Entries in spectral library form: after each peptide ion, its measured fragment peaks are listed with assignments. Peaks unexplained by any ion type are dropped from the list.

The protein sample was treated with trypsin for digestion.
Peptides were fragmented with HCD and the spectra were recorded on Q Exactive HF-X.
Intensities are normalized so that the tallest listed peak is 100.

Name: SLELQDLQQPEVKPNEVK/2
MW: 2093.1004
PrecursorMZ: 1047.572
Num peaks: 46
129.104 8 y1-H2O
147.115 8 y1
173.131 15 a2
201.126 26 b2
242.153 6 internal LQ
243.136 5 internal LE
246.184 12 y2
312.159 5 b3-H2O
330.170 46 b3
341.150 6 internal PNE
353.186 5 internal ELQ-H2O
357.179 14 internal LQD
371.197 5 internal ELQ
440.219 9 internal PNEV
443.256 19 b4
485.239 6 internal QDLQ
486.229 6 internal ELQD
553.308 5 b5-H2O
568.318 7 y5-H2O
571.316 11 b5
586.327 73 y5
668.333 10 b6-H2O
686.344 21 b6
714.424 31 y6
781.420 8 b7-H2O
799.431 15 b7
813.493 11 y7
826.446 4 y14++
882.988 10 y15++
883.490 13 y15++ isotope
909.479 5 b8-H2O
927.490 12 b8
947.517 6 y16++
1021.577 4 y9-H2O
1022.562 5 y9-NH3
1039.067 16 prec-NH3++
1039.587 100 y9
1055.548 18 b9
1149.640 5 y10-H2O
1150.627 21 y10-NH3
1167.652 14 y10
1278.683 11 y11-NH3
1295.714 14 y11
1408.799 11 y12
1523.833 13 y13
1651.887 5 y14
Assignment confidence: high, 99%

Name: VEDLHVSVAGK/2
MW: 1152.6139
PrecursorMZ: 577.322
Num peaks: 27
110.073 34 imm. H
129.104 91 y1-H2O
130.088 52 y1-NH3
147.115 100 y1
186.126 13 y2-H2O
187.109 13 y2-NH3
201.126 45 a2
204.137 39 y2
229.121 33 b2
275.174 27 y3
344.149 53 b3
349.207 24 y7++
405.751 16 y8++
461.276 31 y5
463.264 26 y9++
466.751 27 b9-H2O++
495.266 29 b10-H2O++
518.783 17 y10-H2O++
527.788 32 y10++
566.302 14 a5
594.296 26 b5
693.364 16 b6
697.408 44 y7
762.382 12 b7-H2O
925.526 34 y9
932.494 49 b9-H2O
989.518 76 b10-H2O
Assignment confidence: high, 99%